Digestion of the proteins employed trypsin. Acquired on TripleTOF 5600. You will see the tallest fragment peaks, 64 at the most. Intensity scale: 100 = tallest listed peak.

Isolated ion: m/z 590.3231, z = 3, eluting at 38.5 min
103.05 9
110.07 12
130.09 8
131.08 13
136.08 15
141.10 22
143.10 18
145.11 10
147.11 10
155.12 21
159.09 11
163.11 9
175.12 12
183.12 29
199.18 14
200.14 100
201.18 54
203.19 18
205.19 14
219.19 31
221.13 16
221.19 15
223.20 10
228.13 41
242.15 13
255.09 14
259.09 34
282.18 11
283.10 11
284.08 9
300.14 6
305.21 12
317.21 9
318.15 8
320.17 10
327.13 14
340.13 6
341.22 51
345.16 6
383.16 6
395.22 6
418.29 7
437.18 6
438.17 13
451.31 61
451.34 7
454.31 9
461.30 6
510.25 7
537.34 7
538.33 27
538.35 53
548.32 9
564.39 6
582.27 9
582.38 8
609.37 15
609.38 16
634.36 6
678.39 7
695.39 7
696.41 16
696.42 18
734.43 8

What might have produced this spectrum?
NLILQGDATFSASK(itraq8)
Chance of being right: 99%

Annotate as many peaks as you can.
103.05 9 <?>
110.07 12 <?>
130.09 8 <?>
131.08 13 <?>
136.08 15 <?>
141.10 22 <?>
143.10 18 <?>
145.11 10 <?>
147.11 10 <?>
155.12 21 <?>
159.09 11 <?>
163.11 9 <?>
175.12 12 <?>
183.12 29 <?>
199.18 14 <?>
200.14 100 <a(2)+>
201.18 54 <?>
203.19 18 <?>
205.19 14 <?>
219.19 31 <?>
221.13 16 <?>
221.19 15 <?>
223.20 10 <?>
228.13 41 <b(2)+>
242.15 13 <?>
255.09 14 <?>
259.09 34 <?>
282.18 11 <?>
283.10 11 <?>
284.08 9 <?>
300.14 6 <?>
305.21 12 <?>
317.21 9 <?>
318.15 8 <?>
320.17 10 <?>
327.13 14 <?>
340.13 6 <?>
341.22 51 <b(3)+>
345.16 6 <?>
383.16 6 <?>
395.22 6 <?>
418.29 7 <?>
437.18 6 <?>
438.17 13 <?>
451.31 61 <y(1)+>
451.34 7 <?>
454.31 9 <b(4)+>
461.30 6 <?>
510.25 7 <?>
537.34 7 <?>
538.33 27 <?>
538.35 53 <y(2)+>
548.32 9 <?>
564.39 6 <?>
582.27 9 <?>
582.38 8 <?>
609.37 15 <?>
609.38 16 <y(3)+>
634.36 6 <?>
678.39 7 <?>
695.39 7 <?>
696.41 16 <?>
696.42 18 <y(4)+>
734.43 8 <?>

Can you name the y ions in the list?
y1, y2, y3 and y4.

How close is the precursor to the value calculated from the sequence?
The m/z calculates to 590.3297, so the error is -11.2 ppm.

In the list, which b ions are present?
b2, b3 and b4.